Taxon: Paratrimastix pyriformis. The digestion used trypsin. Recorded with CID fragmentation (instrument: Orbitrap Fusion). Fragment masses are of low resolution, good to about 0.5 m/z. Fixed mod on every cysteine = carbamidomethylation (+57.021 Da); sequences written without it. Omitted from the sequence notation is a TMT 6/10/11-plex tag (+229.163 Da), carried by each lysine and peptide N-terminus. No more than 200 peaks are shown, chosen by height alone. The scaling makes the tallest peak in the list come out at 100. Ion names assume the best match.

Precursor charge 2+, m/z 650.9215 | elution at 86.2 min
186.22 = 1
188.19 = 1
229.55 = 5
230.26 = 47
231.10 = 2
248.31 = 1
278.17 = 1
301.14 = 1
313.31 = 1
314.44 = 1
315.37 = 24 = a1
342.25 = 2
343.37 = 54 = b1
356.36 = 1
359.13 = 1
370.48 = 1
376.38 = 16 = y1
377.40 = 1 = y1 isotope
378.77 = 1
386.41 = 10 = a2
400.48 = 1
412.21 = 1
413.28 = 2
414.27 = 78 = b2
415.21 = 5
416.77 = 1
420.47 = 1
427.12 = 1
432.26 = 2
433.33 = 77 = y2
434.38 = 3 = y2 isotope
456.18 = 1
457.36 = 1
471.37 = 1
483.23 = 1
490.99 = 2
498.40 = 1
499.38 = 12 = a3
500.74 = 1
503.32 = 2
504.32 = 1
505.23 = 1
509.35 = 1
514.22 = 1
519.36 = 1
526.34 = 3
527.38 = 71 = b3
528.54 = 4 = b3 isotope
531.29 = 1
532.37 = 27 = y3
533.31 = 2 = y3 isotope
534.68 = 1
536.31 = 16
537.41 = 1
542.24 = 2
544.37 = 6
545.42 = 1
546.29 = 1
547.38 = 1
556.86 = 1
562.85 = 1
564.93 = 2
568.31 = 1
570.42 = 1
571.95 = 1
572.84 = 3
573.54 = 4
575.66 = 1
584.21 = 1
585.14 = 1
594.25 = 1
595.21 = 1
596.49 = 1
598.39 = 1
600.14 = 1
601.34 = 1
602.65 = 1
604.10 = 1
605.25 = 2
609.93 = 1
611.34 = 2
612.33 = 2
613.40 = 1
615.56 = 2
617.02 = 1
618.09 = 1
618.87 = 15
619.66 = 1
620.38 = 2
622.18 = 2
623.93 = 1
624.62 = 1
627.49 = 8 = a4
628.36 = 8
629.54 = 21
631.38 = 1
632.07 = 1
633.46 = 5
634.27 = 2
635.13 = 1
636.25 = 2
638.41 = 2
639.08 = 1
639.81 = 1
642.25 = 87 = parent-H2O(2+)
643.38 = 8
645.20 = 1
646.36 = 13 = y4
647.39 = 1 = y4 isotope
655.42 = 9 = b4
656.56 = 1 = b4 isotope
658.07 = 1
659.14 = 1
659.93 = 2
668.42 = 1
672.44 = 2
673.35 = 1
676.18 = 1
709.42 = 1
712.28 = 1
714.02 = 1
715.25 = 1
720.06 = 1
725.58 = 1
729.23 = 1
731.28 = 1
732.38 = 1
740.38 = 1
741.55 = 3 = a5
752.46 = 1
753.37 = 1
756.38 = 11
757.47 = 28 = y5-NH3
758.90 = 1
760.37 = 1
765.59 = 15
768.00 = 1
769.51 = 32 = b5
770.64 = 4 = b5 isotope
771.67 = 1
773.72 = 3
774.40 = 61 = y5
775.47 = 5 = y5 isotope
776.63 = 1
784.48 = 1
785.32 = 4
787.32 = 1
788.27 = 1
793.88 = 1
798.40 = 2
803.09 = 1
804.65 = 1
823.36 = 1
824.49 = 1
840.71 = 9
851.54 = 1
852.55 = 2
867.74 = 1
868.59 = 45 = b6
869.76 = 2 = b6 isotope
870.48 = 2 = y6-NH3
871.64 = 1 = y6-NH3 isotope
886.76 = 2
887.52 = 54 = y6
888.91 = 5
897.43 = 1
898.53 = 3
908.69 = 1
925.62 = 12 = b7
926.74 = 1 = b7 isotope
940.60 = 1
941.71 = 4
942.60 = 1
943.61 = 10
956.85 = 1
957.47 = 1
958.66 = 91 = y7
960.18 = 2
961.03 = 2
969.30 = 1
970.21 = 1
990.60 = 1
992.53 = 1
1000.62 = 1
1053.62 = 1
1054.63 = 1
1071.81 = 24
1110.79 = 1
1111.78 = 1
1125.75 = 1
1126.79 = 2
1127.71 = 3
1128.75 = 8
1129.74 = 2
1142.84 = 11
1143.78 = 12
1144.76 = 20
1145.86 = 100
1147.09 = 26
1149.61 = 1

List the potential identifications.
LAIQNVGK
Confidence: confident, 99%

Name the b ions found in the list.
b1, b2, b3, b4, b5, b6 and b7.

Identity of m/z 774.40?
m/z 774.40: y5, the last 5 residues (QNVGK), charge 1+.

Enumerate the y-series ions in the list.
y1, y2, y3, y4, y5, y6 and y7.

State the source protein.
26S proteasome non-ATPase regulatory subunit 14 (PAPYR_7164, A0ABQ8UG51), residues 449 to 456.